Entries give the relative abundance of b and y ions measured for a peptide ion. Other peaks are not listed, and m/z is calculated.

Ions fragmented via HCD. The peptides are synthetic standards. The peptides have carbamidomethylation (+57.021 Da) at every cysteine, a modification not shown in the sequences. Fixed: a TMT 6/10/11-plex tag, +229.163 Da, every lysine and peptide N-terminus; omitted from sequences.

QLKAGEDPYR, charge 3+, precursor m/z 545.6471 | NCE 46
ion at 175.119, 59 y1; ion at 338.182, 5 y2; ion at 358.229, 22 b1;
ion at 414.789, 7 b3^2; ion at 435.235, 100 y3; ion at 450.308, 3 b4^2;
ion at 471.313, 10 b2; ion at 478.818, 6 b5^2; ion at 543.340, 8 b6^2;
ion at 550.262, 1 y4; ion at 600.853, 19 b7^2; ion at 736.326, 1 y6;
ion at 807.363, 2 y7

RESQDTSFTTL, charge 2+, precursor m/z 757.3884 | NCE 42
ion at 132.102, 10 y1; ion at 233.150, 19 y2; ion at 334.197, 1 y3;
ion at 386.271, 9 b1; ion at 423.219, 100 b5^2; ion at 473.743, 22 b6^2;
ion at 515.314, 4 b2; ion at 517.259, 30 b7^2; ion at 568.298, 4 y5;
ion at 590.793, 9 b8^2; ion at 602.346, 4 b3; ion at 641.317, 4 b9^2;
ion at 730.405, 5 b4; ion at 845.431, 29 b5; ion at 946.479, 5 b6;
ion at 999.463, 1 y9; ion at 1033.511, 12 b7; ion at 1180.580, 4 b8

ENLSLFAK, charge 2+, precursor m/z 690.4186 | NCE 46
ion at 359.213, 81 b1; ion at 376.276, 41 y1; ion at 447.313, 33 y2;
ion at 473.256, 100 b2; ion at 586.340, 47 b3; ion at 594.381, 23 y3;
ion at 673.372, 70 b4; ion at 707.465, 8 y4; ion at 786.456, 18 b5;
ion at 794.497, 8 y5; ion at 907.581, 1 y6; ion at 933.524, 6 b6;
ion at 1004.561, 1 b7; ion at 1021.624, 1 y7

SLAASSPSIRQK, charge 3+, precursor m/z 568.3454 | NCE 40
ion at 317.202, 52 b1; ion at 376.276, 100 y1; ion at 387.263, 11 y4^2;
ion at 430.286, 37 b2; ion at 479.306, 18 y6^2; ion at 501.323, 66 b3;
ion at 504.334, 65 y2; ion at 522.822, 7 y7^2; ion at 566.338, 16 y8^2;
ion at 572.361, 56 b4; ion at 600.351, 21 b10^2; ion at 601.856, 21 y9^2;
ion at 637.375, 33 y10^2; ion at 659.393, 44 b5; ion at 693.917, 28 y11^2;
ion at 746.425, 49 b6; ion at 930.509, 16 b8; ion at 957.604, 23 y6;
ion at 1043.593, 7 b9; ion at 1044.636, 17 y7; ion at 1131.668, 22 y8;
ion at 1202.705, 26 y9; ion at 1273.743, 14 y10

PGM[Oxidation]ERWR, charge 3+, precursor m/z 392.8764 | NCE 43
ion at 175.119, 92 y1; ion at 259.153, 28 y3^2; ion at 323.675, 18 y4^2;
ion at 327.223, 3 b1; ion at 361.198, 66 y2; ion at 384.244, 100 b2;
ion at 408.715, 3 b5^2

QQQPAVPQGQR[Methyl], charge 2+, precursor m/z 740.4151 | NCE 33
ion at 189.135, 40 y1; ion at 300.167, 8 y5^2; ion at 317.193, 2 y2;
ion at 358.229, 75 b1; ion at 374.215, 7 y3; ion at 486.287, 55 b2;
ion at 502.273, 2 y4; ion at 599.326, 69 y5; ion at 614.346, 100 b3;
ion at 698.394, 8 y6; ion at 711.399, 4 b4; ion at 769.432, 5 y7;
ion at 782.436, 33 b5; ion at 866.484, 87 y8; ion at 881.504, 91 b6;
ion at 994.543, 17 y9; ion at 1122.601, 21 y10; ion at 1163.637, 2 b9;
ion at 1291.696, 6 b10

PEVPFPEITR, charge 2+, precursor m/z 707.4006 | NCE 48
ion at 175.119, 52 y1; ion at 276.167, 12 y2; ion at 327.223, 2 b1;
ion at 389.251, 21 y3; ion at 456.266, 100 b2; ion at 518.293, 2 y4;
ion at 555.334, 53 b3; ion at 615.346, 12 y5; ion at 652.387, 8 b4;
ion at 762.414, 2 y6; ion at 799.455, 16 b5; ion at 859.467, 12 y7;
ion at 958.536, 7 y8; ion at 1025.551, 1 b7

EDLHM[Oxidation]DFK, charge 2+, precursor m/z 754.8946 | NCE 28
ion at 359.213, 18 b1; ion at 376.276, 22 y1; ion at 461.736, 3 y5^2;
ion at 474.240, 100 b2; ion at 523.344, 80 y2; ion at 567.260, 2 b7^2;
ion at 587.324, 40 b3; ion at 638.371, 22 y3; ion at 724.383, 35 b4;
ion at 785.406, 5 y4; ion at 871.418, 2 b5; ion at 922.465, 51 y5;
ion at 986.445, 8 b6; ion at 1035.549, 5 y6; ion at 1133.513, 4 b7;
ion at 1150.576, 2 y7

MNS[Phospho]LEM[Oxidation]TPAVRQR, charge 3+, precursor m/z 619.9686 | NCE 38
ion at 175.119, 33 y1; ion at 230.143, 4 y3^2; ion at 279.677, 2 y4^2;
ion at 303.178, 12 y2; ion at 361.211, 18 b1; ion at 363.722, 100 y6^2;
ion at 414.246, 19 y7^2; ion at 459.279, 2 y3; ion at 475.254, 16 b2;
ion at 487.764, 14 y8^2; ion at 552.285, 6 y9^2; ion at 558.347, 4 y4;
ion at 608.827, 9 y10^2; ion at 629.384, 12 y5; ion at 726.437, 23 y6;
ion at 827.485, 3 y7; ion at 884.379, 6 b5